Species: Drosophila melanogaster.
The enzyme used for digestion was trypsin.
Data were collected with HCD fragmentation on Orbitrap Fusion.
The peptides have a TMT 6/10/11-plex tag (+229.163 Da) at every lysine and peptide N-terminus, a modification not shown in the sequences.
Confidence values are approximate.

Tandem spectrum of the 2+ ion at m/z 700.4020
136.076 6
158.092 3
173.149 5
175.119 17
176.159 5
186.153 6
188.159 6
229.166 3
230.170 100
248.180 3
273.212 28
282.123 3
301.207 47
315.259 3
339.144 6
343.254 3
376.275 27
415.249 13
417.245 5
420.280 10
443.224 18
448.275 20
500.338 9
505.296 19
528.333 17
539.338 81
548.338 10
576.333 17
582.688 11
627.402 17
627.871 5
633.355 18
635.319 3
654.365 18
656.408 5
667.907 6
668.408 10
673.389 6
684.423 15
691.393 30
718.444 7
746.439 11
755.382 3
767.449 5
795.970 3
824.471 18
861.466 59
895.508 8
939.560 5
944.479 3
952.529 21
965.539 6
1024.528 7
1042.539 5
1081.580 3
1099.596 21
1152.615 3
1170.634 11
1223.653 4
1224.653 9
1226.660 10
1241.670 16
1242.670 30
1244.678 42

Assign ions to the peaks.
230.170 [cleaved tag], 539.338 [y2], 861.466 [b7], 301.207 [b1], 691.393 [precursor-H2O++], 273.212 [a1], 376.275 [y1], 952.529 [y7], 1099.596 [y8], 448.275 [b2], 505.296 [b3], 633.355 [b5], 824.471 [y5], 654.365 [y3], 576.333 [b4], 746.439 [b6], 420.280 [a2], 548.338 [a4], 895.508 [y6], 718.444 [a6], 1024.528 [b8], 136.076 [imm. Y], 767.449 [y4], 1081.580 [y8-H2O]

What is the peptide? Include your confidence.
{"AFGAGLDYK": "99%"}

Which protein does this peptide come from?
RH49821p (yellow-d2, Q9W1R0), residues 383 to 391.

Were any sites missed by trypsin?
Missed sites: 0.

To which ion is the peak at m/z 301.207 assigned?
m/z 301.207 = b1; the first residue (A), charge 1+.